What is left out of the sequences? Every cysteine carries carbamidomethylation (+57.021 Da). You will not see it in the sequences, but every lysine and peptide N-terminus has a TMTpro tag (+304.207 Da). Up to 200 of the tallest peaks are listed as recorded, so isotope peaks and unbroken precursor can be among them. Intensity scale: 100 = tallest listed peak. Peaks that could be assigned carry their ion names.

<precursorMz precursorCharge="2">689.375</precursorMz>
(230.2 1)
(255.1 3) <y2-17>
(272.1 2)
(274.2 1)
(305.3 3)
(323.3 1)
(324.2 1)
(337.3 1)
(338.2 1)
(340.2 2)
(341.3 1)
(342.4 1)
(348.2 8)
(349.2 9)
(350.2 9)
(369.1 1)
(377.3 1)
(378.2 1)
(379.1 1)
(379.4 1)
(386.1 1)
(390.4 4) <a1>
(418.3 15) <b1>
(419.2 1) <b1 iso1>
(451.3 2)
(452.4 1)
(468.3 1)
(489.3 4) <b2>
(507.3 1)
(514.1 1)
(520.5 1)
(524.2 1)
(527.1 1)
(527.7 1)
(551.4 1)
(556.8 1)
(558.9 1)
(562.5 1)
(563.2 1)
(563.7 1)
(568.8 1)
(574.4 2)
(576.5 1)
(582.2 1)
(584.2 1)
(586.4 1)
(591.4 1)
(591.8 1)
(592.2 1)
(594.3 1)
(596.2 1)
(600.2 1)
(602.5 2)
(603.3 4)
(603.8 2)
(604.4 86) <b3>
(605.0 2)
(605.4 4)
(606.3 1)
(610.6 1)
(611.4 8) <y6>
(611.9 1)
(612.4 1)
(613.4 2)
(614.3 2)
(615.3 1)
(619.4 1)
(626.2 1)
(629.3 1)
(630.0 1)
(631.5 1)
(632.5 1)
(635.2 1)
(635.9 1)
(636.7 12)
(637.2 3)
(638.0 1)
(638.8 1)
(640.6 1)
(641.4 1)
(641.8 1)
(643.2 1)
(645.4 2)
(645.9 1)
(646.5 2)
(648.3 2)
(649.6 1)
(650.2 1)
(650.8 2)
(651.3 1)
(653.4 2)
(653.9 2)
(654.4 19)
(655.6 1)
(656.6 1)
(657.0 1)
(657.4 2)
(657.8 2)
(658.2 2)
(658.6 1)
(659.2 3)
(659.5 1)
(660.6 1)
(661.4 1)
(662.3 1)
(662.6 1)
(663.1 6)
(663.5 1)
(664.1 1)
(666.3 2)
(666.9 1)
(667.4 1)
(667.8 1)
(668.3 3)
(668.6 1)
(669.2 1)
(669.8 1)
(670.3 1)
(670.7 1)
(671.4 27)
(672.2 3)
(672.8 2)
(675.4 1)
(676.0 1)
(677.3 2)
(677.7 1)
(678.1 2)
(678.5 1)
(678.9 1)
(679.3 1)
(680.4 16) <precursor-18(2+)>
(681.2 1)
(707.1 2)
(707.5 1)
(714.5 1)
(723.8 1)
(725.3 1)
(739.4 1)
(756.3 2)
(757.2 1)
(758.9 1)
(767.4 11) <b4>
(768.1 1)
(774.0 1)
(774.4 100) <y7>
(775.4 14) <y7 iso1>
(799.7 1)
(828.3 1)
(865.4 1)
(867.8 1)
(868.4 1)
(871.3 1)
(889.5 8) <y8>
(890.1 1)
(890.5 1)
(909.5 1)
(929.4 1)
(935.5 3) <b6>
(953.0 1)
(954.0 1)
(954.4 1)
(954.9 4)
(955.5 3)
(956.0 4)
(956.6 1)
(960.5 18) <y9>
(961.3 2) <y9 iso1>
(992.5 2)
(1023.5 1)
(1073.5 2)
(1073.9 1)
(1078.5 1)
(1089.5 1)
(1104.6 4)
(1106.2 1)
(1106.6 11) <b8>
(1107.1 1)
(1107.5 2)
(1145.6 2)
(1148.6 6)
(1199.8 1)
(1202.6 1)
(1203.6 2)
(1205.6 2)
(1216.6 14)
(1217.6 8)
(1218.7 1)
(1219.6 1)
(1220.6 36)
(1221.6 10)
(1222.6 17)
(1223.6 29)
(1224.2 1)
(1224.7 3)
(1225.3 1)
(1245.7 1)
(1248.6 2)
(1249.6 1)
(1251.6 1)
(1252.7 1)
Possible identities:
* LADYPAGNPR [0.99]
Mods: only the fixed ones | Bond coverage: 6 of 9 | Stretches of unproven order: P5-A6, G7-N8, P9-R10

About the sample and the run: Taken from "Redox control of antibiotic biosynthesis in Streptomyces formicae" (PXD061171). Sampled organism(s): Streptomyces formicae. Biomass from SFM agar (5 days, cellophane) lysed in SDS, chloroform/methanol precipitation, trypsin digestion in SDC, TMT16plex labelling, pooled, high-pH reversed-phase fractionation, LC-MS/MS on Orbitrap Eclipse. Recorded for this sample: material: whole-cell biomass; medium: SFM agar; time: 5 days growth. Proteins were digested with trypsin. Spectra were acquired by CID fragmentation; the instrument was Orbitrap Eclipse. Low-resolution MS/MS; allow 0.5 m/z on fragment masses.